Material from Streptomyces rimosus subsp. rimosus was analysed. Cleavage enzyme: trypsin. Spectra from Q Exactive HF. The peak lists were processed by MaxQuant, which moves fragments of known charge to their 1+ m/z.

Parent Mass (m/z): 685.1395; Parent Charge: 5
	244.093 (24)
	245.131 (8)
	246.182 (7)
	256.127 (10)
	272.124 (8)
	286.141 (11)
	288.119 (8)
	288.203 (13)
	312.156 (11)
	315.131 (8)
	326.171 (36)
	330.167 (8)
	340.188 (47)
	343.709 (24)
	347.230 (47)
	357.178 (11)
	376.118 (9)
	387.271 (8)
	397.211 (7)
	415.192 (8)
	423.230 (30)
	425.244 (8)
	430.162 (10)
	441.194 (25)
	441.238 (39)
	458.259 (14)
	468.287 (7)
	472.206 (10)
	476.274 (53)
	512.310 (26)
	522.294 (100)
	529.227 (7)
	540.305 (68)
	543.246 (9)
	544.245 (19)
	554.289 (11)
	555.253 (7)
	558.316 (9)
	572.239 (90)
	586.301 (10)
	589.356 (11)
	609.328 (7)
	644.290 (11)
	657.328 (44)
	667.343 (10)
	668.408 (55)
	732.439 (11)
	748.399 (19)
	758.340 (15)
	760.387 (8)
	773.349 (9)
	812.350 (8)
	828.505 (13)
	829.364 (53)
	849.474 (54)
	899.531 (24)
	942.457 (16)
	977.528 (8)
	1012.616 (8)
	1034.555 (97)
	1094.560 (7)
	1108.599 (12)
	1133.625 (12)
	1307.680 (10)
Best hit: AEASDVANAILDGADAVMLSAESSVGQYPIETVK, 0.90
PTMs: none
Molecular formula: C146H237N37O55S
Calculated mass: 3420.6606 Da
Explained intensity: 54%
Bonds covered: 15 of 33
Source protein: Pyruvate kinase (pyk1, A0ABY3YYB1)
Residues: 290-323
Fragment ions:
	244.093 (24) int. DGA
	245.131 (8) unassigned
	246.182 (7) y2
	256.127 (10) unassigned
	272.124 (8) b3
	286.141 (11) int. DVA
	288.119 (8) int. EAS
	288.203 (13) unassigned
	312.156 (11) int. ETV-H2O
	315.131 (8) int. GADA
	326.171 (36) unassigned
	330.167 (8) int. ETV
	340.188 (47) int. PIE
	343.709 (24) y6²⁺
	347.230 (47) y3
	357.178 (11) int. LDGA
	376.118 (9) unassigned
	387.271 (8) unassigned
	397.211 (7) unassigned
	415.192 (8) unassigned
	423.230 (30) unassigned
	425.244 (8) y7²⁺
	430.162 (10) unassigned
	441.194 (25) unassigned
	441.238 (39) int. PIET
	458.259 (14) y4-H2O
	468.287 (7) unassigned
	472.206 (10) unassigned
	476.274 (53) y4
	512.310 (26) unassigned
	522.294 (100) unassigned
	529.227 (7) unassigned
	540.305 (68) int. PIETV
	543.246 (9) unassigned
	544.245 (19) unassigned
	554.289 (11) unassigned
	555.253 (7) unassigned
	558.316 (9) y10-H2O²⁺
	572.239 (90) unassigned
	586.301 (10) unassigned
	589.356 (11) y5
	609.328 (7) unassigned
	644.290 (11) b7
	657.328 (44) unassigned
	667.343 (10) unassigned
	668.408 (55) y6-H2O
	732.439 (11) unassigned
	748.399 (19) unassigned
	758.340 (15) b8
	760.387 (8) unassigned
	773.349 (9) unassigned
	812.350 (8) b9-NH3
	828.505 (13) unassigned
	829.364 (53) b9
	849.474 (54) y7
	899.531 (24) unassigned
	942.457 (16) b10
	977.528 (8) y8
	1012.616 (8) unassigned
	1034.555 (97) y9
	1094.560 (7) unassigned
	1108.599 (12) unassigned
	1133.625 (12) y10
	1307.680 (10) y12